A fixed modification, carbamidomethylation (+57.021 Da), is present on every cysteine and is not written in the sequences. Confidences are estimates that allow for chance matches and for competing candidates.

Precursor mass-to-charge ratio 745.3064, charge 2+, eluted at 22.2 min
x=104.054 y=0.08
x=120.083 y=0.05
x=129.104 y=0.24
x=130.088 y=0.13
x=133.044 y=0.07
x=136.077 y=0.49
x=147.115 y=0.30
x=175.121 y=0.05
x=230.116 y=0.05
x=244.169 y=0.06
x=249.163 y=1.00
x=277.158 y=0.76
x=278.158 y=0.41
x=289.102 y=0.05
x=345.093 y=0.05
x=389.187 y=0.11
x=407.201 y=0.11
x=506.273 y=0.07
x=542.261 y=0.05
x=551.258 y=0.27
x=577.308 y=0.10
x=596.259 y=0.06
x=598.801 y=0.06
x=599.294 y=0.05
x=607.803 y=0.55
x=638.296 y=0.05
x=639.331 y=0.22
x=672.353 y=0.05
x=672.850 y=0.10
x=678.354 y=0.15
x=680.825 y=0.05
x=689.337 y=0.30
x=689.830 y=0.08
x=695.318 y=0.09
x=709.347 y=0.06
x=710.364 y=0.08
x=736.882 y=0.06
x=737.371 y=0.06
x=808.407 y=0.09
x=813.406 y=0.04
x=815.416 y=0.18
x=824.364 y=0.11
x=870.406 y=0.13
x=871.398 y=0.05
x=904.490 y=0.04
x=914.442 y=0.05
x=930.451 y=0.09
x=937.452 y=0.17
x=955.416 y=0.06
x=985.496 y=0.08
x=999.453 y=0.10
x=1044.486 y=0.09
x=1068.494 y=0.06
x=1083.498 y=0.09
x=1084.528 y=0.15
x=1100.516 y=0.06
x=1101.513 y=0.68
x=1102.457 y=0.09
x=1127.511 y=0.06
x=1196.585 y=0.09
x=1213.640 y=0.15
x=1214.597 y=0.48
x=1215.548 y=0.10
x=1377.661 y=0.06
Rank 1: DSCQECAPGFYR
Probability correct: 90%
PTMs: only the fixed ones
Monoisotopic mass: 1488.5762 Da
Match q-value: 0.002
Protein: Laminin subunit alpha-5 (LAMA5, O15230)
Protein positions: 1840-1851
Precursor neutral mass: 1488.598 Da
Order not fixed by the main ion series: D1-C3, P8-Y11
Peaks accounted for:
x=104.054 y=0.08 none
x=120.083 y=0.05 imm F
x=129.104 y=0.24 none
x=130.088 y=0.13 none
x=133.044 y=0.07 imm C(cam)
x=136.077 y=0.49 imm Y
x=147.115 y=0.30 none
x=175.121 y=0.05 y1
x=230.116 y=0.05 none
x=244.169 y=0.06 none
x=249.163 y=1.00 none
x=277.158 y=0.76 none
x=278.158 y=0.41 none
x=289.102 y=0.05 none
x=345.093 y=0.05 b3-H2O
x=389.187 y=0.11 none
x=407.201 y=0.11 none
x=506.273 y=0.07 none
x=542.261 y=0.05 none
x=551.258 y=0.27 none
x=577.308 y=0.10 none
x=596.259 y=0.06 none
x=598.801 y=0.06 none
x=599.294 y=0.05 none
x=607.803 y=0.55 none
x=638.296 y=0.05 none
x=639.331 y=0.22 y5
x=672.353 y=0.05 none
x=672.850 y=0.10 none
x=678.354 y=0.15 none
x=680.825 y=0.05 none
x=689.337 y=0.30 none
x=689.830 y=0.08 none
x=695.318 y=0.09 none
x=709.347 y=0.06 none
x=710.364 y=0.08 y6
x=736.882 y=0.06 none
x=737.371 y=0.06 none
x=808.407 y=0.09 none
x=813.406 y=0.04 none
x=815.416 y=0.18 none
x=824.364 y=0.11 none
x=870.406 y=0.13 y7
x=871.398 y=0.05 none
x=904.490 y=0.04 none
x=914.442 y=0.05 none
x=930.451 y=0.09 none
x=937.452 y=0.17 none
x=955.416 y=0.06 none
x=985.496 y=0.08 none
x=999.453 y=0.10 y8
x=1044.486 y=0.09 none
x=1068.494 y=0.06 none
x=1083.498 y=0.09 none
x=1084.528 y=0.15 none
x=1100.516 y=0.06 none
x=1101.513 y=0.68 none
x=1102.457 y=0.09 none
x=1127.511 y=0.06 y9
x=1196.585 y=0.09 none
x=1213.640 y=0.15 none
x=1214.597 y=0.48 none
x=1215.548 y=0.10 none
x=1377.661 y=0.06 none

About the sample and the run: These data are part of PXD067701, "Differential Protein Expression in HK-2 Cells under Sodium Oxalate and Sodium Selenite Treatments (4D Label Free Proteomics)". The sample derives from Homo sapiens. The enzyme used for digestion was trypsin. Setup: Q Exactive, HCD.